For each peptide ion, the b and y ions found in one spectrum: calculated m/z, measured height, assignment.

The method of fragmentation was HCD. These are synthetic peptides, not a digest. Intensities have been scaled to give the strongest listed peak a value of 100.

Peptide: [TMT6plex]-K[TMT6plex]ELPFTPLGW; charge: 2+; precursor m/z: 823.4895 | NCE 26
[205.0972, 3.00] (y1)
[262.1186, 10.00] (y2)
[375.2027, 4.00] (y3)
[472.2554, 85.99] (y4)
[537.3416, 13.00] (b5++)
[573.3031, 15.00] (y5)
[587.8654, 79.98] (b6++)
[636.3918, 7.00] (b7++)
[692.9338, 100.00] (b8++)
[716.4707, 14.00] (b2)
[721.4446, 79.98] (b9++)
[817.4243, 24.00] (y7)
[829.5547, 49.00] (b3)
[926.6075, 2.00] (b4)
[930.5084, 4.00] (y8)
[1073.6759, 21.00] (b5)
[1174.7236, 89.99] (b6)
[1384.8605, 4.00] (b8)
[1441.8820, 3.00] (b9)

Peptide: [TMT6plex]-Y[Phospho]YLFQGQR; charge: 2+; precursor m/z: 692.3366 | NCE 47
[175.1190, 77.00] (y1)
[303.1775, 10.00] (y2)
[360.1990, 21.00] (y3)
[473.1999, 100.00] (b1)
[488.2576, 15.00] (y4)
[635.3260, 12.00] (y5)
[636.2632, 85.01] (b2)
[748.4100, 9.00] (y6)
[749.3473, 50.98] (b3)
[896.4156, 10.00] (b4)
[911.4734, 7.00] (y7)
[1024.4742, 3.00] (b5)

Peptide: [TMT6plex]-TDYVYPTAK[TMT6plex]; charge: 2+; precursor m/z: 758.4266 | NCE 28
[331.2179, 15.00] (b1)
[376.2757, 27.00] (y1)
[446.2448, 81.01] (b2)
[447.3128, 13.00] (y2)
[548.3605, 6.00] (y3)
[609.3082, 35.01] (b3)
[645.4133, 100.00] (y4)
[708.3766, 60.01] (b4)
[808.4766, 52.00] (y5)
[871.4399, 50.00] (b5)
[907.5450, 12.00] (y6)
[1069.5403, 3.00] (b7)
[1070.6084, 23.00] (y7)
[1140.5775, 4.00] (b8)
[1185.6353, 6.00] (y8)

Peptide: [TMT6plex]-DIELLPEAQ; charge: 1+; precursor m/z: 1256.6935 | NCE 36
[218.1135, 1.00] (y2)
[345.1971, 20.00] (b1)
[444.2089, 2.00] (y4)
[458.2812, 12.00] (b2)
[587.3238, 100.00] (b3)
[700.4079, 56.01] (b4)
[813.4919, 16.00] (b5)
[1039.5873, 1.00] (b7)

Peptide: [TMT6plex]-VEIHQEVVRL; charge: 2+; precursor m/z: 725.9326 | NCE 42
[288.2030, 9.00] (y2)
[329.2386, 36.01] (b1)
[387.2714, 11.00] (y3)
[418.7450, 64.99] (b5++)
[458.2812, 89.99] (b2)
[483.2663, 100.00] (b6++)
[486.3398, 18.99] (y4)
[532.8005, 26.00] (b7++)
[571.3653, 49.00] (b3)
[615.3824, 7.00] (y5)
[660.3853, 9.00] (b9++)
[708.4242, 43.99] (b4)
[743.4410, 17.00] (y6)
[836.4828, 11.00] (b5)
[880.4999, 37.99] (y7)
[965.5254, 15.00] (b6)
[993.5840, 25.00] (y8)
[1064.5938, 6.00] (b7)
[1122.6266, 20.00] (y9)
[1163.6622, 6.00] (b8)

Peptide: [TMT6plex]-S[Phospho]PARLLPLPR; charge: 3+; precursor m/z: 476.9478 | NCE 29
[175.1190, 5.00] (y1)
[241.6579, 3.00] (y4++)
[272.1717, 2.00] (y2)
[361.1834, 37.01] (b4++)
[397.1686, 33.01] (b1)
[417.7254, 10.00] (b5++)
[432.7925, 9.00] (y7++)
[468.3111, 2.00] (y8++)
[474.2675, 30.00] (b6++)
[482.3085, 34.01] (y4)
[516.8375, 100.00] (y9++)
[522.7939, 3.00] (b7++)
[565.2584, 3.00] (b3)
[579.3359, 10.00] (b8++)
[595.3926, 5.00] (y5)
[708.4767, 14.00] (y6)

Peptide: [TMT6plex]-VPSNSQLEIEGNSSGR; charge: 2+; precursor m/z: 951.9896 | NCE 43
[175.1190, 25.00] (y1)
[232.1404, 10.00] (y2)
[319.1725, 11.00] (y3)
[329.2386, 100.00] (b1)
[406.2045, 11.00] (y4)
[426.2914, 3.00] (b2)
[513.3234, 4.00] (b3)
[520.2474, 5.00] (y5)
[577.2689, 42.99] (y6)
[627.3663, 4.00] (b4)
[706.3115, 9.00] (y7)
[714.3984, 4.00] (b5)
[739.3475, 5.00] (y14++)
[819.3955, 15.00] (y8)
[842.4570, 8.00] (b6)
[948.4381, 8.00] (y9)
[955.5410, 2.00] (b7)
[1061.5222, 7.00] (y10)
[1084.5836, 5.00] (b8)
[1189.5808, 2.00] (y11)
[1276.6128, 3.00] (y12)
[1390.6558, 1.00] (y13)
[1477.6877, 1.00] (y14)
[1574.7405, 5.00] (y15)

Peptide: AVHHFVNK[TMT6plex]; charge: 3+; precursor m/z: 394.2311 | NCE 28
[171.1128, 10.00] (b2)
[223.1190, 3.00] (b4++)
[296.6532, 4.00] (b5++)
[308.1717, 13.00] (b3)
[346.1874, 4.00] (b6++)
[376.2757, 50.00] (y1)
[437.2608, 23.00] (y5++)
[445.2306, 23.00] (b4)
[490.3187, 100.00] (y2)
[505.7903, 16.00] (y6++)
[589.3871, 27.00] (y3)
[592.2991, 16.00] (b5)
[691.3674, 3.00] (b6)
[736.4555, 32.01] (y4)
[873.5144, 6.00] (y5)

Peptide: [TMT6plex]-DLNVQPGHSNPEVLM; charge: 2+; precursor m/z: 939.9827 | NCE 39
[150.0583, 2.00] (y1)
[263.1424, 4.00] (y2)
[345.1971, 48.00] (b1)
[458.2812, 25.00] (b2)
[545.7958, 15.00] (b8++)
[572.3242, 100.00] (b3)
[588.3062, 2.00] (y5)
[589.3118, 12.00] (b9++)
[646.3333, 11.00] (b10++)
[671.3926, 56.01] (b4)
[694.8596, 4.00] (b11++)
[759.3809, 4.00] (b12++)
[799.4511, 87.01] (b5)
[896.5039, 2.00] (b6)
[953.5254, 18.01] (b7)
[1090.5842, 2.00] (b8)
[1291.6592, 1.00] (b10)

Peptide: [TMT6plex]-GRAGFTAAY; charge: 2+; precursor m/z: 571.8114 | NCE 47
[182.0812, 100.00] (y1)
[253.1183, 22.00] (y2)
[286.1793, 12.00] (b4++)
[287.1917, 12.00] (b1)
[359.7135, 12.00] (b5++)
[410.2374, 28.00] (b6++)
[443.2928, 8.00] (b2)
[445.7559, 14.00] (b7++)
[514.3299, 6.00] (b3)
[571.3514, 10.00] (b4)
[718.4198, 6.00] (b5)
[819.4675, 14.00] (b6)
[890.5046, 10.00] (b7)

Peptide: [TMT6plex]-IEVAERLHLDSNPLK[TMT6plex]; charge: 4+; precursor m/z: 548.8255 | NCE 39
[293.7099, 31.01] (y3++)
[343.2543, 9.00] (b1)
[376.2757, 100.00] (y1)
[393.2345, 5.00] (b8+++)
[430.9292, 2.00] (b9+++)
[464.2767, 11.00] (b6++)
[469.2715, 32.01] (b10+++)
[472.2969, 9.00] (b2)
[489.3598, 47.00] (y2)
[498.2822, 5.00] (b11+++)
[508.3029, 2.00] (y7++)
[520.8187, 10.00] (b7++)
[536.2965, 7.00] (b12+++)
[568.6475, 2.00] (b13+++)
[571.3653, 6.00] (b3)
[586.4125, 41.99] (y3)
[589.3481, 52.98] (b8++)
[642.4024, 3.00] (b4)
[645.8902, 6.00] (b9++)
[703.4037, 27.00] (b10++)
[711.4249, 2.00] (y10++)
[746.9197, 10.00] (b11++)
[771.4450, 2.00] (b5)
[803.9412, 36.01] (b12++)

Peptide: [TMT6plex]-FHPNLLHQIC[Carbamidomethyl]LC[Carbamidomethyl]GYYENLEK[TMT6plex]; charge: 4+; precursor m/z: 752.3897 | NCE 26
[376.2757, 53.86] (y1)
[505.3183, 100.00] (y2)
[608.8431, 7.69] (b8++)
[618.4024, 23.07] (y3)
[665.3851, 7.69] (b9++)
[732.4453, 30.76] (y4)
[759.0378, 7.69] (b16+++)
[759.3790, 15.38] (y10++)
[797.0521, 7.69] (b17+++)
[801.9424, 23.07] (b11++)
[834.7468, 23.07] (b18+++)
[861.4879, 15.38] (y5)
[881.9578, 7.69] (b12++)
[910.4685, 46.14] (b13++)
[992.0002, 46.14] (b14++)
[1073.5319, 7.69] (b15++)
[1138.0531, 7.69] (b16++)
[1195.0746, 7.69] (b17++)

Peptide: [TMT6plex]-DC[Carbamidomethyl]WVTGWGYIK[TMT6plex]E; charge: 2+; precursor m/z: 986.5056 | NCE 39
[345.1971, 83.01] (b1)
[505.2278, 100.00] (b2)
[505.3183, 75.98] (y2)
[618.4024, 39.99] (y3)
[691.3071, 95.02] (b3)
[781.4657, 16.00] (y4)
[790.3755, 74.02] (b4)
[838.4872, 46.00] (y5)
[891.4232, 17.00] (b5)
[948.4446, 43.99] (b6)
[1081.5880, 30.00] (y7)
[1134.5239, 21.00] (b7)
[1182.6356, 31.01] (y8)
[1191.5454, 32.01] (b8)
[1354.6088, 10.00] (b9)
[1467.6929, 9.00] (b10)